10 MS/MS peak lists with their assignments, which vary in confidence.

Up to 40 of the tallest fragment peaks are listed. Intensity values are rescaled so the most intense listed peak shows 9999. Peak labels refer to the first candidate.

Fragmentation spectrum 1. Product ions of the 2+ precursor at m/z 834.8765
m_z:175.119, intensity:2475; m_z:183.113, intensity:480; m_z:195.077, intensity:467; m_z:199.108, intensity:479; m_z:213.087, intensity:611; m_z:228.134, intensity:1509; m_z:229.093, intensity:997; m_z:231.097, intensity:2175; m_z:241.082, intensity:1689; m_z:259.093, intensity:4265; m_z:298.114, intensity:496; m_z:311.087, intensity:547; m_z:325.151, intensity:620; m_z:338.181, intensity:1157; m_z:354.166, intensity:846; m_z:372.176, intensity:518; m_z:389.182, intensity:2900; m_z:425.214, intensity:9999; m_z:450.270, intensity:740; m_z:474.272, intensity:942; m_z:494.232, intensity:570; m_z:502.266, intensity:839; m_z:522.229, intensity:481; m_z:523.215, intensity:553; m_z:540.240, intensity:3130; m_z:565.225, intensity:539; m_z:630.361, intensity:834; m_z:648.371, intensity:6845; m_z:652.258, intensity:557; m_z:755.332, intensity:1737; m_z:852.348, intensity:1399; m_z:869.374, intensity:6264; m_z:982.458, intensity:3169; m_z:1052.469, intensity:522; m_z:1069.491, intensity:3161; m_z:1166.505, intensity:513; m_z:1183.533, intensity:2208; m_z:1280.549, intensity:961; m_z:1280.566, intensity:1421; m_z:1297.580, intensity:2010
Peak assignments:
175.119  y1
338.181  y2
425.214  y3
540.240  y4
755.332  y6
869.374  y7
982.458  y8
1069.491  y9
1183.533  y10
1297.580  y11
259.093  b2
372.176  b3
522.229  y4-18
523.215  y4-17
852.348  y7-17
1052.469  y9-17
1166.505  y10-17
1280.549  y11-17
241.082  b2-18
354.166  b3-18
231.097  a2
228.134  int(LN)
229.093  int(NN)
Interpretation: EELNNSINNTN(deam)SYR [near certain, 99%]
Modifications: deamidation on N11
Formula: C67H105N21O29
Bond coverage: 11 of 13
Stretches of unproven order: N9-T10

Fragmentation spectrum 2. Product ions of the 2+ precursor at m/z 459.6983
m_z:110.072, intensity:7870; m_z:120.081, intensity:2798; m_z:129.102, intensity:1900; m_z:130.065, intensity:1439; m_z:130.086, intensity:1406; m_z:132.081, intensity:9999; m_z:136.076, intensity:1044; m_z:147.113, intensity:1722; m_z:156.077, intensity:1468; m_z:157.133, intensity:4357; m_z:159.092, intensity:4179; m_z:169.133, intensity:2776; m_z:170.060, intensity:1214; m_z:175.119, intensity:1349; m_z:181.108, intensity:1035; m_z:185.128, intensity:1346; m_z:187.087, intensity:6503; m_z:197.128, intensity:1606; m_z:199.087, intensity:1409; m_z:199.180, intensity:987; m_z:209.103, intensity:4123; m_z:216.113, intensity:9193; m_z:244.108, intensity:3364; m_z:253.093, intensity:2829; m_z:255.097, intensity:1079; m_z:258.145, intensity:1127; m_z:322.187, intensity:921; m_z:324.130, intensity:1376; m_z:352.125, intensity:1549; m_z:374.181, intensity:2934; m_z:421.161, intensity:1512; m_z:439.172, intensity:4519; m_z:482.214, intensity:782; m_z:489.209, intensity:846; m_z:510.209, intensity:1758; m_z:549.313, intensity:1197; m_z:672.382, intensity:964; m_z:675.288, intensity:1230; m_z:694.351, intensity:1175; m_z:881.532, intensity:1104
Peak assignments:
374.181  y3
489.209  y4
675.288  y5
244.108  b2
216.113  a2
324.130  int(DHA)
439.172  int(WDH)
510.209  int(WDHA)
110.072  imm H
120.081  imm F
159.092  imm W
Interpretation: GWWDHAF [long shot, 35%]; alternatively another sequence or form [likely, 65%]

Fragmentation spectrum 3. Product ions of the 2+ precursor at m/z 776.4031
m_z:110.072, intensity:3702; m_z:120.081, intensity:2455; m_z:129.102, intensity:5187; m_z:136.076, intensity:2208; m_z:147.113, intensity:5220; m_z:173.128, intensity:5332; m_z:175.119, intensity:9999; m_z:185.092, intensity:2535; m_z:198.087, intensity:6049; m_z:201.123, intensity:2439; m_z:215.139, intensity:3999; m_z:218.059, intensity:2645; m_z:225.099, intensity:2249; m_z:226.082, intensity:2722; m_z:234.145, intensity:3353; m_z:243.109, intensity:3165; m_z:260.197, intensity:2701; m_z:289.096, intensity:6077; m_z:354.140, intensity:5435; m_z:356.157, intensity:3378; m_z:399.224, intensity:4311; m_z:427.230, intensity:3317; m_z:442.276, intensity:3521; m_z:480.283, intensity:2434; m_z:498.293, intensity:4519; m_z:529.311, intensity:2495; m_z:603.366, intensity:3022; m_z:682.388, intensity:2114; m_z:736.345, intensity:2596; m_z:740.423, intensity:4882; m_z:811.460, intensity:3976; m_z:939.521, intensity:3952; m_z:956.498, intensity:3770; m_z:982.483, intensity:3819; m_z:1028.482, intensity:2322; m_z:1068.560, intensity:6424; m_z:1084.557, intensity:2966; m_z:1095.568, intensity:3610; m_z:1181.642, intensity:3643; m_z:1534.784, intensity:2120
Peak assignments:
175.119  y1
603.366  y5
740.423  y6
811.460  y7
939.521  y8
1068.560  y9
1181.642  y10
243.109  b2
225.099  b2-18
226.082  b2-17
354.140  b3-17
110.072  imm H
Interpretation: QNQLEQAHAMLLR [near certain, 99%]
Modifications: none
Formula: C65H110N22O20S
Bond coverage: 8 of 12
Stretches of unproven order: Q1-N2, A9-L12

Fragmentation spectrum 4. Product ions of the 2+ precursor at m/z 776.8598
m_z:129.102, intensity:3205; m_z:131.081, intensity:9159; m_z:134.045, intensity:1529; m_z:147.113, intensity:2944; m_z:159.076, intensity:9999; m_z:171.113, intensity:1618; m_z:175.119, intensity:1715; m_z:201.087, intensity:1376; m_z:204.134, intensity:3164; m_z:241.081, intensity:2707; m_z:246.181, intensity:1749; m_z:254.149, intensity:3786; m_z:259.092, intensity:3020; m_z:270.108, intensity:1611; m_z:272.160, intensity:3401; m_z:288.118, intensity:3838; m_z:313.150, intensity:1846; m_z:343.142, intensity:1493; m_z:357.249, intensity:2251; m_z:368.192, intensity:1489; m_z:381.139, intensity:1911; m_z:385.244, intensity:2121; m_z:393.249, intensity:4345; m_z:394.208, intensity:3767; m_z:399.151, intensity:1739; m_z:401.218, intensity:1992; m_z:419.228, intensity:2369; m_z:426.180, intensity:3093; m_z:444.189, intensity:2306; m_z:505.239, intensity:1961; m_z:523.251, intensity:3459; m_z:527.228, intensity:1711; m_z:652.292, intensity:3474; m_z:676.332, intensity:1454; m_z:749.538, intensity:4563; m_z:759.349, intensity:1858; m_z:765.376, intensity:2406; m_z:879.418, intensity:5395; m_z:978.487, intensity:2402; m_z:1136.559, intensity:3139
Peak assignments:
147.113  y1
204.134  y2
394.208  y3
523.251  y4
652.292  y5
765.376  y6
879.418  y7
978.487  y8
1136.559  y10
159.076  b2
288.118  b3
129.102  y1-18
505.239  y4-18
270.108  b3-18
399.151  b4-18
131.081  a2
201.087  int(AE)
241.081  int(EE-18)
259.092  int(EE)
Interpretation: SAEEGTVNLEEW(kyn)GK [very likely, 90%]
Modifications: oxidation to kynurenine on W12
Formula: C65H101N17O27
Bond coverage: 11 of 13
Protein's organism: Spodoptera frugiperda
Stretches of unproven order: S1-A2, G5-T6

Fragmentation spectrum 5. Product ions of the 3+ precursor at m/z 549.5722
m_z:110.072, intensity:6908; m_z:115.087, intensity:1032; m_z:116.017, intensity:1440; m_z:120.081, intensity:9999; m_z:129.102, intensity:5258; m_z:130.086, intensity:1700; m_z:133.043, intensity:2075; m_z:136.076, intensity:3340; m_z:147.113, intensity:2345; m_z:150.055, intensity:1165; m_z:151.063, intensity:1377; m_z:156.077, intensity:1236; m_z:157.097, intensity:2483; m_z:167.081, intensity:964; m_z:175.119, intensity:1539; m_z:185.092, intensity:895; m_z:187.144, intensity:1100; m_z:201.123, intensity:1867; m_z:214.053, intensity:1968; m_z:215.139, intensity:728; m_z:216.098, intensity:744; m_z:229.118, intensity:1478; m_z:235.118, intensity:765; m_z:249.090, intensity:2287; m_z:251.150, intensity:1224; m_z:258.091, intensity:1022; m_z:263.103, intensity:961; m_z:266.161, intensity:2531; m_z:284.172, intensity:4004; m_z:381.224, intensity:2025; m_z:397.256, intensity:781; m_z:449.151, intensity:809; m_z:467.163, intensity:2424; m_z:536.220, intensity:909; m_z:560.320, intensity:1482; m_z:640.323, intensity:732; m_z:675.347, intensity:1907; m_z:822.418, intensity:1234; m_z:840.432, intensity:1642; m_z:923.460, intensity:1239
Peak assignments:
147.113  y1
284.172  y2
397.256  y3
560.320  y4
675.347  y5
822.418  y6
923.460  y7
249.090  b2
467.163  b4
129.102  y1-18
130.086  y1-17
266.161  y2-18
185.092  b2-64
449.151  b4-18
251.150  int(LH)
258.091  int(PC(cam))
263.103  int(FD)
110.072  imm H
120.081  imm F
133.043  imm C(cam)
136.076  imm Y
Interpretation: TM(ox)MSPC(cam)TFDYLHK [very likely, 95%]; alternatively TMM(ox)SPC(cam)TFDYLHK [long shot, 5%]
Modifications: oxidation on M2 and carbamidomethylation on C6
Formula: C71H107N17O22S3
Bond coverage: 9 of 12
Stretches of unproven order: T1-M2, M3-S4, P5-C6

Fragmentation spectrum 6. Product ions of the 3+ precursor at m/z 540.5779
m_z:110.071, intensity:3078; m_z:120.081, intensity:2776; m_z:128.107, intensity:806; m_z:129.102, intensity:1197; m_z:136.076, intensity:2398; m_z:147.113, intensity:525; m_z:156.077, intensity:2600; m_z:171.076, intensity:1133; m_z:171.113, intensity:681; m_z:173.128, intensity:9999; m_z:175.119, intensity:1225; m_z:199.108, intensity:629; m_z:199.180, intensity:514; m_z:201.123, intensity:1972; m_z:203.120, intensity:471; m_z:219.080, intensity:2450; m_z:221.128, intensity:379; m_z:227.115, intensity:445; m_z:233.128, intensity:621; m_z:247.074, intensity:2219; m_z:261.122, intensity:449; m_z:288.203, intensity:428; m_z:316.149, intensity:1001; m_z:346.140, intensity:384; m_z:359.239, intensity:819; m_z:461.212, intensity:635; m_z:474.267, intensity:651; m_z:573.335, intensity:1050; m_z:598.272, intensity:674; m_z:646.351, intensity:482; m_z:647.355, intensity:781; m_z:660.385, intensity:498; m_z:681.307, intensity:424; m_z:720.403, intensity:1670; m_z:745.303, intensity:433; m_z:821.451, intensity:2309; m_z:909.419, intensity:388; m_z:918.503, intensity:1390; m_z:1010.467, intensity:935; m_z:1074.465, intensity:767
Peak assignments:
156.077  y1
227.115  y2
461.212  y4
598.272  y5
745.303  y6
1074.465  y9
201.123  b2
316.149  b3
681.307  y6-64
909.419  y8-64
1010.467  y9-64
173.128  a2
219.080  int(DM-28)
247.074  int(DM)
346.140  int(VDM)
110.071  imm H
120.081  imm F
Interpretation: TVDMVTDIM(ox)HSFAH [near certain, 99%]
Modifications: oxidation on M9
Formula: C69H106N18O23S2
Bond coverage: 8 of 13
Stretches of unproven order: T1-V2, M4-V5, T6-I8, S11-F12

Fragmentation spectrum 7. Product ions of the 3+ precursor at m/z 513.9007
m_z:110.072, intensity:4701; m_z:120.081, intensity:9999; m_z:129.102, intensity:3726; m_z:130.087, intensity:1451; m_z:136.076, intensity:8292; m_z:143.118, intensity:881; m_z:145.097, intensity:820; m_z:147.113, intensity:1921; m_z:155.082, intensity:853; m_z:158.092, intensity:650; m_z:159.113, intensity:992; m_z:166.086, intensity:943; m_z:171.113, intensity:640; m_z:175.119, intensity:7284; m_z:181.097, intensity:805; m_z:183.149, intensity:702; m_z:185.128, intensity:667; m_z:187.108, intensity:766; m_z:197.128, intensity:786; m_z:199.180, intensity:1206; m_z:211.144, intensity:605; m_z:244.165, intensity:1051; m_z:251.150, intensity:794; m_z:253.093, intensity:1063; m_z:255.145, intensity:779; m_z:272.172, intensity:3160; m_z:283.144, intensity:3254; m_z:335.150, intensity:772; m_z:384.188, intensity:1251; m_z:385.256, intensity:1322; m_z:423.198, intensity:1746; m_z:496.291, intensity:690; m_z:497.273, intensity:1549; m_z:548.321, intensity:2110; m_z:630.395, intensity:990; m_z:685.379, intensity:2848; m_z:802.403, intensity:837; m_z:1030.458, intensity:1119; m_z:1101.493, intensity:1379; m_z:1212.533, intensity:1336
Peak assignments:
175.119  y1
272.172  y2
385.256  y3
548.321  y4
685.379  y5
1030.458  y8
1101.493  y9
158.092  y1-17
255.145  y2-17
1212.533  y10-17
283.144  a2
183.149  int(IP-28)
211.144  int(IP)
253.093  int(DH)
110.072  imm H
120.081  imm F
136.076  imm Y
Interpretation: FYQADDDHYIPR [near certain, 99%]
Modifications: none
Formula: C70H94N18O22
Bond coverage: 7 of 11
Stretches of unproven order: F1-Q3

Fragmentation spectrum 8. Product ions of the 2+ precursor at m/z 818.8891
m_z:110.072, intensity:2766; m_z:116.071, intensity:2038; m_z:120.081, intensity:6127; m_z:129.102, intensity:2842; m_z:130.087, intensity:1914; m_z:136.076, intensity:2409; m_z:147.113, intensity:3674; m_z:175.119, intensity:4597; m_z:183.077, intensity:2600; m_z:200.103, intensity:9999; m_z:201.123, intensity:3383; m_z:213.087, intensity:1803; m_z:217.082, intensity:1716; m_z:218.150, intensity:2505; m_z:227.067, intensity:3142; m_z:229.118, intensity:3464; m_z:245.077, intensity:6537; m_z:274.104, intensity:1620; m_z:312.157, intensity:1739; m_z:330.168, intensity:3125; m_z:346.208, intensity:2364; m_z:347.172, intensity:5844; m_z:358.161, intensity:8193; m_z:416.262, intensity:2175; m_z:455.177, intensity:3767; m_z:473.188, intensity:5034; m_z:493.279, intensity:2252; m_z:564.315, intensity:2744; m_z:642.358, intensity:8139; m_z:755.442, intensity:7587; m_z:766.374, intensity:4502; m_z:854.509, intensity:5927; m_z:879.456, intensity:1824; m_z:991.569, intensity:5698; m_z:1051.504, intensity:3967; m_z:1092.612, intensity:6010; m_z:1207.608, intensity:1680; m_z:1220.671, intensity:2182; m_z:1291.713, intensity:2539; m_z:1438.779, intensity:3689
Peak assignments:
147.113  y1
218.150  y2
346.208  y3
493.279  y4
564.315  y5
766.374  y7
879.456  y8
1051.504  y10
245.077  b2
358.161  b3
473.188  b4
129.102  y1-18
130.087  y1-17
201.123  y2-17
227.067  b2-18
455.177  b4-18
217.082  a2
330.168  a3
200.103  int(QA)
229.118  int(ID)
274.104  int(SDA)
347.172  int(AFQ)
120.081  imm F
Interpretation: (fo)-SEIDLGDISDAFQAK [very likely, 85%]; alternatively S(fo)EIDLGDISDAFQAK [long shot, 5%]
Modifications: formylation on the N-terminus
Formula: C70H109N17O28
Bond coverage: 11 of 14
Stretches of unproven order: S1-E2, G6-D7, S9-D10

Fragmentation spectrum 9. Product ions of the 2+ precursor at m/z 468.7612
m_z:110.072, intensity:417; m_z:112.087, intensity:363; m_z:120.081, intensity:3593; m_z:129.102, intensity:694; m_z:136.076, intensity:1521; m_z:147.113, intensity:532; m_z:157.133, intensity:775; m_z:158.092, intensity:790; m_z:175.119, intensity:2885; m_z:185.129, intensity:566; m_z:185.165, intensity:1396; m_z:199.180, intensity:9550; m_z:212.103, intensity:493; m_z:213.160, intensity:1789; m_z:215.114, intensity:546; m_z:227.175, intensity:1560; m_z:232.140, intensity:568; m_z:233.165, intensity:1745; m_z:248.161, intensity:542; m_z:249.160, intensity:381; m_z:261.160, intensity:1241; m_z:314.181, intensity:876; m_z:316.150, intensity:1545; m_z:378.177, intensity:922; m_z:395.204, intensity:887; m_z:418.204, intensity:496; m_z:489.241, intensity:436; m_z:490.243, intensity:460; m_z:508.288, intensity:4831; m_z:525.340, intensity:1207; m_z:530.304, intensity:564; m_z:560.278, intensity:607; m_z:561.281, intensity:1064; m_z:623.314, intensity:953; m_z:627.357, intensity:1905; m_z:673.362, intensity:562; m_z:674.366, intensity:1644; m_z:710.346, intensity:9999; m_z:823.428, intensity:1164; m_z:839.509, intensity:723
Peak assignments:
175.119  y1
232.140  y2
395.204  y3
508.288  y4
623.314  y5
710.346  y6
823.428  y7
227.175  b2
158.092  y1-17
215.114  y2-17
378.177  y3-17
199.180  a2
316.150  int(ISD)
112.087  imm R-17
136.076  imm Y
Interpretation: LISDLYGR [near certain, 99%]
Modifications: none
Formula: C42H69N11O13
Bond coverage: 7 of 7
Stretches of unproven order: none

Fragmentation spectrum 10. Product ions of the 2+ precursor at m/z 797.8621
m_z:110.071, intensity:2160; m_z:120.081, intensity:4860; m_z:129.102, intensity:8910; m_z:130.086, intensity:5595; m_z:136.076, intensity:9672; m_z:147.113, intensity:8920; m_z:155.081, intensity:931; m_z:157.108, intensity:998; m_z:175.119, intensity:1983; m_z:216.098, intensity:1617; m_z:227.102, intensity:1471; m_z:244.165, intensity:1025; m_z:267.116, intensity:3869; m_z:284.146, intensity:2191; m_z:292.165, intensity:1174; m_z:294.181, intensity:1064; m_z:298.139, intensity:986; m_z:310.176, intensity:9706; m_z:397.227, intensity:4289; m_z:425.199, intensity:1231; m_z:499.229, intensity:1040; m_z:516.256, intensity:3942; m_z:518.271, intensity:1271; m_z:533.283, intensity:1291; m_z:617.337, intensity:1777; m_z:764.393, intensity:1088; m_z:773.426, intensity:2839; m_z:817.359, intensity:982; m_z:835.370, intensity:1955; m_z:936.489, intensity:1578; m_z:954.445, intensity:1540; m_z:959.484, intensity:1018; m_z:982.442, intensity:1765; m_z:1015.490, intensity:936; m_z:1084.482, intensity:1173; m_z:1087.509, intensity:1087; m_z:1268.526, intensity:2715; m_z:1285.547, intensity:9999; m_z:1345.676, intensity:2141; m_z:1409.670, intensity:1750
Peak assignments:
147.113  y1
310.176  y2
425.199  y3
516.256  b4
835.370  b6
982.442  b7
1285.547  b10
129.102  y1-18
130.086  y1-17
292.165  y2-18
499.229  b4-17
817.359  b6-18
1268.526  b10-17
954.445  a7
120.081  imm F
136.076  imm Y
Interpretation: RPFDW(diox)TFSTDYK [very likely, 90%]
Modifications: dioxidation on W5
Formula: C74H99N17O23
Bond coverage: 6 of 11
Stretches of unproven order: R1-D4, W5-T6, S8-T9

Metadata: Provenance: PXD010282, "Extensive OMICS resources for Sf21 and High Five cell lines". Organisms in this study: Spodoptera frugiperda and Trichoplusia ni. The digestion used trypsin. Fragments with a clear isotope pattern were recalculated as singly charged ions.